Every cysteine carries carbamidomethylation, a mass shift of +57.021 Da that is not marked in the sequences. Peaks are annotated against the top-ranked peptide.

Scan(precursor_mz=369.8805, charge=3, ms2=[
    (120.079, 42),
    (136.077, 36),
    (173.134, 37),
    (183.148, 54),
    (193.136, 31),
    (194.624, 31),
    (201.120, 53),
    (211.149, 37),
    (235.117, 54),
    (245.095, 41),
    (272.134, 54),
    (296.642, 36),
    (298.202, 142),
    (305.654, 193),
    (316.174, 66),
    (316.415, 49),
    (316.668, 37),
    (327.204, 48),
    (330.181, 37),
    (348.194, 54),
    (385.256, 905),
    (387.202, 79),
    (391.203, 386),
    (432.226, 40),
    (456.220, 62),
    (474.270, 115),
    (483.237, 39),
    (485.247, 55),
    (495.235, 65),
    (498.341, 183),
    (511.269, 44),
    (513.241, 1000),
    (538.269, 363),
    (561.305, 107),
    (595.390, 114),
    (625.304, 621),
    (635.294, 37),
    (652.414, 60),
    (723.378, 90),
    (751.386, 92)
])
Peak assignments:
385.256,y3 +PLR
498.341,y4 +L
595.390,y5 +P
298.202,y5 2+
652.414,y6 +G
272.134,b2 +RD
456.220,b4 +PS
513.241,b5 +G
305.654,b6 2+ +P
723.378,b7 +L
495.235,b5-H2O
296.642,b6-H2O 2+
485.247,a5
Peptide: RDPSGPLPLR
ID confidence: 0.99
Monoisotopic mass: 1106.6196 Da
Error: +0.0 ppm
Protein's organism: Sus scrofa
Observed mass: 1106.620 Da
Residues whose order the peaks leave open: R1-D2, P3-S4, P8-R10

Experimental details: Derived from Sus scrofa domesticus. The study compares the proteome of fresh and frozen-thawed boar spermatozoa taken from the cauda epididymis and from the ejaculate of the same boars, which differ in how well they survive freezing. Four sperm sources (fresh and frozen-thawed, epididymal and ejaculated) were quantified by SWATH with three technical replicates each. Sample conditions: material: spermatozoa. Proteolysis was carried out with trypsin. Recorded on TripleTOF 5600.